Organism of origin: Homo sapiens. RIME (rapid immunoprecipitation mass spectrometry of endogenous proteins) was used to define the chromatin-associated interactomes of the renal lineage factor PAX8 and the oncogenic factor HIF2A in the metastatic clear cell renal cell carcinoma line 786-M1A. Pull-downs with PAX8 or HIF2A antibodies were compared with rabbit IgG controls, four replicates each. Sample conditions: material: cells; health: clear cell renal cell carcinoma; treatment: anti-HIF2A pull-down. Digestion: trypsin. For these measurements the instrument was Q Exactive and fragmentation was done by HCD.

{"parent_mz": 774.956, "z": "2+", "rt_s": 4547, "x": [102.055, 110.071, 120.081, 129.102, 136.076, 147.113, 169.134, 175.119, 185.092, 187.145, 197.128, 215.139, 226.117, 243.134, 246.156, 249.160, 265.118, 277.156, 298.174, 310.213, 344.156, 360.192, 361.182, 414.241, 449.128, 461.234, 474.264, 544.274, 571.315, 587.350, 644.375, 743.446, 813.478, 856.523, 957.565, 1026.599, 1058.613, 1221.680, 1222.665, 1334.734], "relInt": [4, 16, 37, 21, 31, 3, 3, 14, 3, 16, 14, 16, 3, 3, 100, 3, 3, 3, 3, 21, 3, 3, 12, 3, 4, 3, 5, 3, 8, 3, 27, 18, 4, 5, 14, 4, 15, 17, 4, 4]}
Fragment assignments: 175.119 is y1 +R; 246.156 is y2 +A; 361.182 is y3 +N(deam); 474.264 is y4 +L; 587.350 is y5 +L; 644.375 is y6 +G; 743.446 is y7 +V; 856.523 is y8 +L; 957.565 is y9 +T; 1058.613 is y10 +T; 1221.680 is y11 +Y; 215.139 is b2 +LT; 344.156 is y3-17; 197.128 is b2-18; 310.213 is b3-18; 187.145 is a2; 249.160 is internal IY-28; 265.118 is internal YT; 277.156 is internal IY; 136.076 is Imm-Y
Leading candidate: LTIYTTLVGLLN(deam)AR
Probability correct: 99%
Alternatives: -
Cleavages seen: 12 of 13
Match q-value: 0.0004
Source protein: Nuclear cap-binding protein subunit 1 (NCBP1, Q09161)
Position in protein: 83-96
Precursor neutral mass: 1547.897 Da
Stretches of unproven order: L1-T2